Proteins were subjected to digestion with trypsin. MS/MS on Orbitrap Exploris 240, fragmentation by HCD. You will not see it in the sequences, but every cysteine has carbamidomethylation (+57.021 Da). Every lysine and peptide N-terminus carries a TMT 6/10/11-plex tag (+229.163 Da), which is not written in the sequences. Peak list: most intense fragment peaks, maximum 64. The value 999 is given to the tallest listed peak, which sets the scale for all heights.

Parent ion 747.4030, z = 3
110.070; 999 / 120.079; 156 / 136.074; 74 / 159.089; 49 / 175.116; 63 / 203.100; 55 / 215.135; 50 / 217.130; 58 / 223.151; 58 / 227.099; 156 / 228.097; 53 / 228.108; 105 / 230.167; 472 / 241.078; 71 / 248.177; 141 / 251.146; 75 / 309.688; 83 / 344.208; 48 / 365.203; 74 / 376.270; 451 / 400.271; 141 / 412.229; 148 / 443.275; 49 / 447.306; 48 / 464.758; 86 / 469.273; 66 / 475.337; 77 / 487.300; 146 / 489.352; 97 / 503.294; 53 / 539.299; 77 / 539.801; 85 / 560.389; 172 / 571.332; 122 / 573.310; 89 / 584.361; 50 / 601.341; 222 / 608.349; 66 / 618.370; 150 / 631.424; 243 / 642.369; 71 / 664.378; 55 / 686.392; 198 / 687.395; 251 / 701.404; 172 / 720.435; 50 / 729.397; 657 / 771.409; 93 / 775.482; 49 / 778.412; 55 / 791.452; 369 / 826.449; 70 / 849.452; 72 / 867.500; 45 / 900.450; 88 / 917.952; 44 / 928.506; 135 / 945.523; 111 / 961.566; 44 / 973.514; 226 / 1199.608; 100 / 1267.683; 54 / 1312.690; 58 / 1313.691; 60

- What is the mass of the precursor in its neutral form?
  Neutral mass: 2239.187 Da; formula: (m/z − 1.00728) × 3.

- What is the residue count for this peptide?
  It contains 16 residues.

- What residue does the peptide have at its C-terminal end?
  Lysine, K.

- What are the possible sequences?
  GISNQPFPELHCAALK (confidence 99%)

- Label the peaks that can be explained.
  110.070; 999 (Imm-H) / 120.079; 156 (Imm-F) / 136.074; 74 (unassigned) / 159.089; 49 (unassigned) / 175.116; 63 (unassigned) / 203.100; 55 (unassigned) / 215.135; 50 (unassigned) / 217.130; 58 (unassigned) / 223.151; 58 (internal-LH-CO) / 227.099; 156 (internal-PE) / 228.097; 53 (unassigned) / 228.108; 105 (unassigned) / 230.167; 472 (intact tag) / 241.078; 71 (unassigned) / 248.177; 141 (unassigned) / 251.146; 75 (internal-LH) / 309.688; 83 (unassigned) / 344.208; 48 (unassigned) / 365.203; 74 (unassigned) / 376.270; 451 (y1) / 400.271; 141 (b2) / 412.229; 148 (unassigned) / 443.275; 49 (unassigned) / 447.306; 48 (unassigned) / 464.758; 86 (y6 2+) / 469.273; 66 (unassigned) / 475.337; 77 (unassigned) / 487.300; 146 (b3) / 489.352; 97 (y2) / 503.294; 53 (unassigned) / 539.299; 77 (unassigned) / 539.801; 85 (unassigned) / 560.389; 172 (y3) / 571.332; 122 (unassigned) / 573.310; 89 (unassigned) / 584.361; 50 (unassigned) / 601.341; 222 (b4) / 608.349; 66 (unassigned) / 618.370; 150 (unassigned) / 631.424; 243 (y4) / 642.369; 71 (unassigned) / 664.378; 55 (unassigned) / 686.392; 198 (unassigned) / 687.395; 251 (unassigned) / 701.404; 172 (a5) / 720.435; 50 (unassigned) / 729.397; 657 (b5) / 771.409; 93 (unassigned) / 775.482; 49 (unassigned) / 778.412; 55 (unassigned) / 791.452; 369 (y5) / 826.449; 70 (b6) / 849.452; 72 (unassigned) / 867.500; 45 (unassigned) / 900.450; 88 (unassigned) / 917.952; 44 (unassigned) / 928.506; 135 (y6) / 945.523; 111 (a7) / 961.566; 44 (unassigned) / 973.514; 226 (b7) / 1199.608; 100 (b9) / 1267.683; 54 (y9) / 1312.690; 58 (b10) / 1313.691; 60 (b10 M+1)

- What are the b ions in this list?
  b2, b3, b4, b5, b6, b7, b9 and b10.

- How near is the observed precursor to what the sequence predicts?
  theoretical_mz=747.4136; error=-14.2 ppm.

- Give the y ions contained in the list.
  y1, y2, y3, y4, y5, y6 and y9.